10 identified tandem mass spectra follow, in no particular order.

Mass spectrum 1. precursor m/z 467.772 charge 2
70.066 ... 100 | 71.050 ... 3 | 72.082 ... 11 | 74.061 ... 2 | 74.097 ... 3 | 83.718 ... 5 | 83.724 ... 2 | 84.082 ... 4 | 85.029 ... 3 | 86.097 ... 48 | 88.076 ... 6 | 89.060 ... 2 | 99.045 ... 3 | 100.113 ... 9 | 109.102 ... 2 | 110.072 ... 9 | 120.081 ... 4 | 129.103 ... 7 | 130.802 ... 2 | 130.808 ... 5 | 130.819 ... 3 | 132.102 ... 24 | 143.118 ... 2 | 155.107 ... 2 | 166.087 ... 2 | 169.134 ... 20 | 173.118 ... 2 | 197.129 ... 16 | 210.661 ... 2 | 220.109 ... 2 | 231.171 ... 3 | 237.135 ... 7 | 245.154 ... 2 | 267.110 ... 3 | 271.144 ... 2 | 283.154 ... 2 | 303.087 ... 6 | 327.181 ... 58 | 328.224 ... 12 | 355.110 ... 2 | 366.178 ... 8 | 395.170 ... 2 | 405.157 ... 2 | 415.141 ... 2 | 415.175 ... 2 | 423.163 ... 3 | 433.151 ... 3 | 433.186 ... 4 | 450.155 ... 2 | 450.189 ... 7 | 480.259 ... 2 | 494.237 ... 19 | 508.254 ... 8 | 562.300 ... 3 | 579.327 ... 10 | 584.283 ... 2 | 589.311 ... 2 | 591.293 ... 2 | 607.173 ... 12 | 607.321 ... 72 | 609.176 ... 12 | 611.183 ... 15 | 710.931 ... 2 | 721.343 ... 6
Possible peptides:
1. VHEAGIPVL - 99%
Chemical formula: C43H71N11O12
Explained intensity: 61%
Backbone bonds with an ion: 6 of 8
Assignments: 70.066 Imm-P, 72.082 Imm-V, 86.097 Imm-L/I, 110.072 Imm-H, 132.102 y1, 169.134 int. PV-CO, 197.129 int. PV, 231.171 y2, 237.135 b2, 267.110 int. HE, 328.224 y3, 366.178 b3, 395.170 int. HEAG, 494.237 b5, 579.327 a6, 589.311 b6-H2O, 607.321 b6

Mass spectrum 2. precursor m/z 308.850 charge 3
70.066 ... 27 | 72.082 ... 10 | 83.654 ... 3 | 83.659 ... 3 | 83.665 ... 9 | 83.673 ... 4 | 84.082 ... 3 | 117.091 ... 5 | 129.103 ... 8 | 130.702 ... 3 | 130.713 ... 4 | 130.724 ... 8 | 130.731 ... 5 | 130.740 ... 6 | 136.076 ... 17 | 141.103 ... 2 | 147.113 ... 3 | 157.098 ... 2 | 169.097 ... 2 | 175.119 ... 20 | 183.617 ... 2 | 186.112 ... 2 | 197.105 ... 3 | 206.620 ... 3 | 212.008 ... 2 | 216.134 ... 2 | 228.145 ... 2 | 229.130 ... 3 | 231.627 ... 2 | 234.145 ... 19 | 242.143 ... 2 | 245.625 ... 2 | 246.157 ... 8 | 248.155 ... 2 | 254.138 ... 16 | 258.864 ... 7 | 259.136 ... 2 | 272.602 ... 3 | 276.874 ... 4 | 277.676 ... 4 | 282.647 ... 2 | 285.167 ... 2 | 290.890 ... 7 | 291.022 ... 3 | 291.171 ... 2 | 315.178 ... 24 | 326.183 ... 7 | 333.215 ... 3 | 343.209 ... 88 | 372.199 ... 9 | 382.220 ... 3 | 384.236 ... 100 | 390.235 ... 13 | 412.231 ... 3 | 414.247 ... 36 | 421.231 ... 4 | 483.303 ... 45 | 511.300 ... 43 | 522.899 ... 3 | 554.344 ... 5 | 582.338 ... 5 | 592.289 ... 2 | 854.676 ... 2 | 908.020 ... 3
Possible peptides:
1. ARSPVAPAR - 99%
Chemical formula: C39H69N15O11
Explained intensity: 67%
Backbone bonds with an ion: 7 of 8
Assignments: 70.066 Imm-P, 72.082 Imm-V, 141.103 int. AP-CO, 169.097 int. AP, 175.119 y1, 206.620 b4 2+, 228.145 b2, 229.130 y2-NH3, 246.157 y2, 315.178 b3, 326.183 y3-NH3, 343.209 y3, 384.236 a4, 412.231 b4, 414.247 y4, 483.303 a5, 511.300 b5, 554.344 a6, 582.338 b6

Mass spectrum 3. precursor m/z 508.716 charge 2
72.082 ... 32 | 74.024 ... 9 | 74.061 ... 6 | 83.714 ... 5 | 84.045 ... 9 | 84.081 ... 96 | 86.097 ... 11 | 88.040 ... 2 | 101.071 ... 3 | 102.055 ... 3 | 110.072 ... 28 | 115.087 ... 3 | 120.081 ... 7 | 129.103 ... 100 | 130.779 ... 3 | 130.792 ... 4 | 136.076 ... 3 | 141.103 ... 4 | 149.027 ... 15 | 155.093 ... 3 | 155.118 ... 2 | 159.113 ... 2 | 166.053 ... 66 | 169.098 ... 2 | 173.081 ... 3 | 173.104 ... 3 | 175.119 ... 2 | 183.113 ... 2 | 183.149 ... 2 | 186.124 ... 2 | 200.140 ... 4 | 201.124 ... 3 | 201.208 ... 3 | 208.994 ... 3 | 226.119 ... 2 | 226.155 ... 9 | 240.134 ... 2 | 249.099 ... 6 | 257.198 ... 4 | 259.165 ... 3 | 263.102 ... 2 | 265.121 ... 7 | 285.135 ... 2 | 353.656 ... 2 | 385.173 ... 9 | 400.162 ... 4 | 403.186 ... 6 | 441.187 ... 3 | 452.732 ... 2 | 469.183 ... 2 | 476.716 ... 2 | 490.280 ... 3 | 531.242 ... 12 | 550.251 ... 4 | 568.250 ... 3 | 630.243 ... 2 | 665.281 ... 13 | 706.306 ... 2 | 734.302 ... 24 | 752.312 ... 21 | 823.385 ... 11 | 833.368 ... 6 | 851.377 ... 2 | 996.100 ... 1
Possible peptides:
1. HQHFDSVM[Oxidation] - 99%
Chemical formula: C43H61N13O14S
Explained intensity: 44%
Backbone bonds with an ion: 5 of 7
Assignments: 72.082 Imm-V, 84.045 Imm-Q-NH3, 88.040 Imm-D, 101.071 Imm-Q, 102.055 y1-CH4SO, 110.072 Imm-H, 120.081 Imm-F, 166.053 y1, 201.124 y2-CH4SO, 249.099 b2-NH3, 265.121 y2, 385.173 b3-H2O, 400.162 int. HFD, 403.186 b3, 476.716 precursor-CH4SO 2+, 550.251 b4, 665.281 b5, 734.302 b6-H2O, 752.312 b6, 823.385 a7, 833.368 b7-H2O, 851.377 b7

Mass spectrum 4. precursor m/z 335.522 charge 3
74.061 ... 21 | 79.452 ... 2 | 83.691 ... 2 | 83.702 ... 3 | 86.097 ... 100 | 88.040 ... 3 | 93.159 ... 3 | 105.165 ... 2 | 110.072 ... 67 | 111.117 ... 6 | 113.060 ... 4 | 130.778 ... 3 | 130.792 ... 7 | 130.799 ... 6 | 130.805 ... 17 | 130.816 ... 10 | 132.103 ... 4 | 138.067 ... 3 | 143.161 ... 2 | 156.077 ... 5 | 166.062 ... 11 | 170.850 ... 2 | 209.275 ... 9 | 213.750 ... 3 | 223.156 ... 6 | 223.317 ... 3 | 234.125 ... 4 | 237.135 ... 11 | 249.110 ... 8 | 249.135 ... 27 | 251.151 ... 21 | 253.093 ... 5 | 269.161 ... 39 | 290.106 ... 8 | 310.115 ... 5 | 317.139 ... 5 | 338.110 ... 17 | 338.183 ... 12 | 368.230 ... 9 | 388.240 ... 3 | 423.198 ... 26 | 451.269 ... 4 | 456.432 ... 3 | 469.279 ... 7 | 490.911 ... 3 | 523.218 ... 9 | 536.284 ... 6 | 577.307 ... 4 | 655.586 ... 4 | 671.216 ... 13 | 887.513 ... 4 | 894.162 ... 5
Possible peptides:
1. IHDGLTVHL - 99%
Chemical formula: C45H73N13O13
Explained intensity: 61%
Backbone bonds with an ion: 6 of 8
Assignments: 74.061 Imm-T, 86.097 Imm-L/I, 88.040 Imm-D, 110.072 Imm-H, 132.103 y1, 223.156 a2, 237.135 int. VH, 251.151 b2, 253.093 int. HD, 269.161 y2, 310.115 int. HDG, 338.183 a3, 368.230 y3, 423.198 b4, 451.269 y4-H2O, 469.279 y4, 536.284 b5

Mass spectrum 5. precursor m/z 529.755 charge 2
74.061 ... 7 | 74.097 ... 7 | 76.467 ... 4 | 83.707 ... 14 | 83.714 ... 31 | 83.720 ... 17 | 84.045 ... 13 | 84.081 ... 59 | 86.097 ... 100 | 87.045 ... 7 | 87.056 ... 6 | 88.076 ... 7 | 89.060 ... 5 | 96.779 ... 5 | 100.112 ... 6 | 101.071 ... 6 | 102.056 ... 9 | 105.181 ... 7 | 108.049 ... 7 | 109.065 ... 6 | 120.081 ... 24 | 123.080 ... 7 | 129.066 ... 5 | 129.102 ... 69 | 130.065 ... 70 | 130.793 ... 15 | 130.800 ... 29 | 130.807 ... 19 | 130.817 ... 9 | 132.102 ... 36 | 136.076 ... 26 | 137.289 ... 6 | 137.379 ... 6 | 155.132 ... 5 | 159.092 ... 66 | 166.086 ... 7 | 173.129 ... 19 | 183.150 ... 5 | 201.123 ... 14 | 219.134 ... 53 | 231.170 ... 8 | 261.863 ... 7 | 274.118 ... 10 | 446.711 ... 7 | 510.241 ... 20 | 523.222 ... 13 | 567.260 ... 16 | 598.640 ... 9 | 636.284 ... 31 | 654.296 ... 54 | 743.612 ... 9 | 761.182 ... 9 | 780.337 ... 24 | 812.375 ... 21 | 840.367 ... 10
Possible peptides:
1. TRDHGSWSL - 99%
Chemical formula: C45H67N15O15
Explained intensity: 40%
Backbone bonds with an ion: 5 of 8
Assignments: 74.061 a1, 86.097 Imm-L/I, 132.102 y1, 159.092 Imm-W, 201.123 y2-H2O, 219.134 y2, 510.241 b4, 567.260 b5, 636.284 b6-H2O, 654.296 b6, 812.375 a7, 840.367 b7

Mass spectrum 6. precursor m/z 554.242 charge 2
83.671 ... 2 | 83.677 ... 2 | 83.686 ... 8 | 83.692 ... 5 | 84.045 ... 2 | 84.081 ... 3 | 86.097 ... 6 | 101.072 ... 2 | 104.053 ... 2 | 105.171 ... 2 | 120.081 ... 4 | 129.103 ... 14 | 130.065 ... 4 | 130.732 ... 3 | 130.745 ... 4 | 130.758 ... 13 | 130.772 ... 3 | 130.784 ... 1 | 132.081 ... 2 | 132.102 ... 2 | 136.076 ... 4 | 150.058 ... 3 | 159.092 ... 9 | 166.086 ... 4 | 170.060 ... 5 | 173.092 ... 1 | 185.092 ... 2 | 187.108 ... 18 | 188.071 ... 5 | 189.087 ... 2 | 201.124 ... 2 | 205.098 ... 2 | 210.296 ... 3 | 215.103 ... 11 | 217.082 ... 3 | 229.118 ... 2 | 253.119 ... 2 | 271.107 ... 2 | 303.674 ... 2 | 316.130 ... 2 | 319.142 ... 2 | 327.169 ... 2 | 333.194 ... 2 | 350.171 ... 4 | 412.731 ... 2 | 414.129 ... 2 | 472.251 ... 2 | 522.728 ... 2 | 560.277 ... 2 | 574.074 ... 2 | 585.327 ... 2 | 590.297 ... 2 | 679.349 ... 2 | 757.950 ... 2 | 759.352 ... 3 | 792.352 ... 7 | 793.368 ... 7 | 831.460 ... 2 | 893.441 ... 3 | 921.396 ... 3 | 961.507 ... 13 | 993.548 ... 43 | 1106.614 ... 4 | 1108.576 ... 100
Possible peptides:
1. WEDSAGEKW - 90%
Chemical formula: C50H66N12O17
Explained intensity: 8%
Backbone bonds with an ion: 5 of 8
Assignments: 84.045 Imm-E-H2O, 84.081 Imm-K-NH3, 159.092 Imm-W, 205.098 y1, 316.130 b2, 333.194 y2, 590.297 y5, 792.352 y7, 921.396 y8

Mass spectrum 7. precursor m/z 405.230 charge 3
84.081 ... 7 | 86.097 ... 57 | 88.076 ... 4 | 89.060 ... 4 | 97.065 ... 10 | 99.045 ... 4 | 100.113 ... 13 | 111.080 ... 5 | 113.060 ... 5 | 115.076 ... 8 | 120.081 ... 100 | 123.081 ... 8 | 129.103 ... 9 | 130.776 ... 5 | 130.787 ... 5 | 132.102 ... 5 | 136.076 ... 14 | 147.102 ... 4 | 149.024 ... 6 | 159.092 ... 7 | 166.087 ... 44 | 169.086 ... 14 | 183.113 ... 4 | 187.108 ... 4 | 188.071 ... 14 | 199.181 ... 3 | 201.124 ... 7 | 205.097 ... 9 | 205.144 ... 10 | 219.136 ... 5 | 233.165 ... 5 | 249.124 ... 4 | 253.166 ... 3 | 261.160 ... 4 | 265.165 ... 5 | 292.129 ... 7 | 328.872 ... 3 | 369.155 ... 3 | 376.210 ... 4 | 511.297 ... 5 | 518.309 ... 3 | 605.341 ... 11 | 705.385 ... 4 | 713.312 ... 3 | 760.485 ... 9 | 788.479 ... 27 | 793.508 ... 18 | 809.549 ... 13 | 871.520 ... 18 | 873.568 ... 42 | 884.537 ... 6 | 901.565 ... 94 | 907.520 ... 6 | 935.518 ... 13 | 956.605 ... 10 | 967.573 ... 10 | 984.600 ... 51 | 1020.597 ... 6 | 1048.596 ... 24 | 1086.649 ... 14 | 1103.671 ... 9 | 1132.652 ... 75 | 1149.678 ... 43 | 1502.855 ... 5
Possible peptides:
1. KRKDFLIM[Oxidation]F - 90%
Chemical formula: C57H92N14O13S
Explained intensity: 50%
Backbone bonds with an ion: 3 of 8
Assignments: 84.081 Imm-K-NH3, 86.097 Imm-L/I, 120.081 Imm-F, 166.087 y1, 249.124 y2-CH4SO, 511.297 b4-NH3, 760.485 a6, 788.479 b6, 873.568 a7, 884.537 b7-NH3, 901.565 b7, 984.600 b8-CH4SO, 1020.597 a8, 1048.596 b8

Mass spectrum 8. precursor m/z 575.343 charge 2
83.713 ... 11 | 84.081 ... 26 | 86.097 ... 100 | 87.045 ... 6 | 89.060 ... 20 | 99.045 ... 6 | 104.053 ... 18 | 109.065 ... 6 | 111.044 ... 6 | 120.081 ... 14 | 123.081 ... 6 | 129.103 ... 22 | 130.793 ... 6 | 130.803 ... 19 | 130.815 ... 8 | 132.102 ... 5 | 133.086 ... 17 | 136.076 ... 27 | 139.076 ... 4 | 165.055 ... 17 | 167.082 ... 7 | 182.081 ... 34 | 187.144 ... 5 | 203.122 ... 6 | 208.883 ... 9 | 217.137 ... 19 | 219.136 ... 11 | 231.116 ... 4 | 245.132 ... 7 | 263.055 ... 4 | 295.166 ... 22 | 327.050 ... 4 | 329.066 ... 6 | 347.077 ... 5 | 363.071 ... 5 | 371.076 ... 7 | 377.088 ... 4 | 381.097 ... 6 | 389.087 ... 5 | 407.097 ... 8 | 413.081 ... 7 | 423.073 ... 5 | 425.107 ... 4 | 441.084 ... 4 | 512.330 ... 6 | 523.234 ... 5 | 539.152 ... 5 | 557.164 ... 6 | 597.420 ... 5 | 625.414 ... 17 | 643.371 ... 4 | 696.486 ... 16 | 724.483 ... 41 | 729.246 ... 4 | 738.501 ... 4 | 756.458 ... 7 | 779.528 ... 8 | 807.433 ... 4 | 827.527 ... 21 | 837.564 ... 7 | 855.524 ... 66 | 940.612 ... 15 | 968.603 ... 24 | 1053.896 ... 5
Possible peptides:
1. KQRVIVMLY - 99%
Chemical formula: C53H92N14O12S
Explained intensity: 58%
Backbone bonds with an ion: 5 of 8
Assignments: 84.081 Imm-K-NH3, 86.097 Imm-L/I, 104.053 Imm-M, 136.076 Imm-Y, 182.081 y1, 203.122 int. VM-CO, 217.137 int. ML-CO, 231.116 int. VM, 245.132 int. ML, 295.166 y2, 512.330 b4, 597.420 a5, 625.414 b5, 696.486 a6, 724.483 b6, 827.527 a7, 855.524 b7, 940.612 a8, 968.603 b8

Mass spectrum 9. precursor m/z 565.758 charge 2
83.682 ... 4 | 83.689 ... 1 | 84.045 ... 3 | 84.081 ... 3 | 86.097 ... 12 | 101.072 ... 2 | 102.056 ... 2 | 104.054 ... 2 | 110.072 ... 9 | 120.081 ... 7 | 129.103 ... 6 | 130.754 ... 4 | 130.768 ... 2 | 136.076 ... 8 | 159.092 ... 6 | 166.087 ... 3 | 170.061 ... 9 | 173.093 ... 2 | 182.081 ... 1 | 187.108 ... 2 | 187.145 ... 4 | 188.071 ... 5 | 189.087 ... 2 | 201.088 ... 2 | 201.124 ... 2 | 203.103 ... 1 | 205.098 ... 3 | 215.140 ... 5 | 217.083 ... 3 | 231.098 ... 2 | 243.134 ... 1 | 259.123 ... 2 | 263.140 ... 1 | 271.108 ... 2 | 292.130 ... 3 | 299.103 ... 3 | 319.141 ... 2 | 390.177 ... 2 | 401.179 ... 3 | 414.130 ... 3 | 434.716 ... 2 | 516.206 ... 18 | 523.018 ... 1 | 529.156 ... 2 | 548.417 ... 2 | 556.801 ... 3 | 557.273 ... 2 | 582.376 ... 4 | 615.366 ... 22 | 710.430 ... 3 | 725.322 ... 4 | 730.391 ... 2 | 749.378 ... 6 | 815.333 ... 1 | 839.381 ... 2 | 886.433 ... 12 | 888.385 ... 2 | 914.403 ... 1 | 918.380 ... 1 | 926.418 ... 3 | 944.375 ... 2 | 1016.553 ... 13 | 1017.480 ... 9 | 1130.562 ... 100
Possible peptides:
1. DEHARVMSW - 90%
Chemical formula: C48H71N15O15S
Explained intensity: 16%
Backbone bonds with an ion: 4 of 8
Assignments: 84.045 Imm-E-H2O, 102.056 Imm-E, 104.054 Imm-M, 110.072 Imm-H, 159.092 Imm-W, 205.098 y1, 217.083 a2, 292.130 y2, 434.716 y7-H2O 2+, 749.378 y6, 839.381 b7, 886.433 y7, 926.418 b8

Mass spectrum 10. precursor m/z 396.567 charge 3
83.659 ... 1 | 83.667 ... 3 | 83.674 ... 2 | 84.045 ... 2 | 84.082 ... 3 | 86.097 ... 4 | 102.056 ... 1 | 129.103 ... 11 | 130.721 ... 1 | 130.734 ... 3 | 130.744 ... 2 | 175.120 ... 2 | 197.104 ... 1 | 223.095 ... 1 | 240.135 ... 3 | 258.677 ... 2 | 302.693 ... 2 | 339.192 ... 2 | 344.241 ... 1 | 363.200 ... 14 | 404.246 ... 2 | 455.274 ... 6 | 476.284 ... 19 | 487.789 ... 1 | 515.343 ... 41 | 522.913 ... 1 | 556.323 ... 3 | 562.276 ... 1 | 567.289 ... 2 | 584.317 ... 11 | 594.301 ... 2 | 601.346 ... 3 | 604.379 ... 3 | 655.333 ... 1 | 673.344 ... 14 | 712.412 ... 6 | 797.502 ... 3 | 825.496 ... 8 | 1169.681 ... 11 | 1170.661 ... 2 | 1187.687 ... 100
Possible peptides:
1. GRLQEKLTSR - 99%
Chemical formula: C49H90N18O16
Explained intensity: 64%
Backbone bonds with an ion: 6 of 9
Assignments: 84.045 Imm-E-H2O, 84.082 Imm-K-NH3, 86.097 Imm-L/I, 102.056 Imm-E, 175.120 y1, 197.104 b2-NH3, 302.693 y5 2+, 363.200 y3, 404.246 b7-H2O 2+, 455.274 b4, 476.284 y4, 487.789 y8 2+, 556.323 a5, 567.289 b5-NH3, 584.317 b5, 604.379 y5, 712.412 b6, 797.502 a7, 825.496 b7, 1187.687 precursor

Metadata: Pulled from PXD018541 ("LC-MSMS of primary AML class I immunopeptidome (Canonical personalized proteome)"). The biological material was derived from Homo sapiens. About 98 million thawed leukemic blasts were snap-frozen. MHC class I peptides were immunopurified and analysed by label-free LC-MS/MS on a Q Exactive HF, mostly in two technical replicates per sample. No protease was used to prepare these peptides. The instrument used was Q Exactive HF.